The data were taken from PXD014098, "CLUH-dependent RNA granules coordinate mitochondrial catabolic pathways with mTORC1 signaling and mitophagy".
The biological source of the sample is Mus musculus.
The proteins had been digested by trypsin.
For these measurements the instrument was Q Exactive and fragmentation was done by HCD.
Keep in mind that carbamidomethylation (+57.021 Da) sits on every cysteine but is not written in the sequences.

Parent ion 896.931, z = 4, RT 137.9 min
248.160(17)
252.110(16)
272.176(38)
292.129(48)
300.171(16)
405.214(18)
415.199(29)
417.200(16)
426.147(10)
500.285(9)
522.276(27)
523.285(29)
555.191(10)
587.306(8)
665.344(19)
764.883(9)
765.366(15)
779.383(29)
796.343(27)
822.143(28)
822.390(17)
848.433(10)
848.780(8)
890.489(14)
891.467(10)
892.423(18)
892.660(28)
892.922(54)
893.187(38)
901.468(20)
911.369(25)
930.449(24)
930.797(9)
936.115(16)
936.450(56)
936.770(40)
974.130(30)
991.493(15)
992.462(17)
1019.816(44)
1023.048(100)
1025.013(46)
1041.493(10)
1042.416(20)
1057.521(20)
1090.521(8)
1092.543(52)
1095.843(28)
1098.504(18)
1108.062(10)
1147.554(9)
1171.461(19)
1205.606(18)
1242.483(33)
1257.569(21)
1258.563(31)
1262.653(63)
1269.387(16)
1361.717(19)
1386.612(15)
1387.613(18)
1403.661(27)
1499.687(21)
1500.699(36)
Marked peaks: no assignments
Interpretation: unassigned